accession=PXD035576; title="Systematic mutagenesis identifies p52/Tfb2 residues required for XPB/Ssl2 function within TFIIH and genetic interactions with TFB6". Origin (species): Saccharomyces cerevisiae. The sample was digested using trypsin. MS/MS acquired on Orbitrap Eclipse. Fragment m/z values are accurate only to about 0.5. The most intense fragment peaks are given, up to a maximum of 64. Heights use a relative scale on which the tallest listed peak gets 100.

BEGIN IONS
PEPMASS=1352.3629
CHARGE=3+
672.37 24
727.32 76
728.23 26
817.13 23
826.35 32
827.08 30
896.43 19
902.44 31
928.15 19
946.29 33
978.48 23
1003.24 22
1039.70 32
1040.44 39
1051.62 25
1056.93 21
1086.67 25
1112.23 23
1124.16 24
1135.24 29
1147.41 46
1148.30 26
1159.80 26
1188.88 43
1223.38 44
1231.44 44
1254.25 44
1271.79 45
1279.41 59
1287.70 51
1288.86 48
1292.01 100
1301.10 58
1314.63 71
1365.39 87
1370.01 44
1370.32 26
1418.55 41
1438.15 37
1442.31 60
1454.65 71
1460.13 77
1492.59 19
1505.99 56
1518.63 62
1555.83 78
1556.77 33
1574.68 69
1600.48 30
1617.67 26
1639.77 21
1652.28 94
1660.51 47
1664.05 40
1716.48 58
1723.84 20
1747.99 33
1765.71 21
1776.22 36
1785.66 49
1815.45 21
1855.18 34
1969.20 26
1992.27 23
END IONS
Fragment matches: 727.32 is y6 | 728.23 is y6 iso1 | 826.35 is y7 | 978.48 is y17^2 | 1301.10 is b23^2 | 1314.63 is y23^2 | 1370.32 is y24-H2O^2 | 1555.83 is b14 | 1556.77 is b14 iso1
Candidate sequences: {"DIATFATLISTYEEGFLLIIEPYEIENAAVPNPIMR isolated at M+1": "toss-up, 55%", "something unlisted": "toss-up, 45%"}
Measured neutral mass: 4054.067 Da (M+1 peak)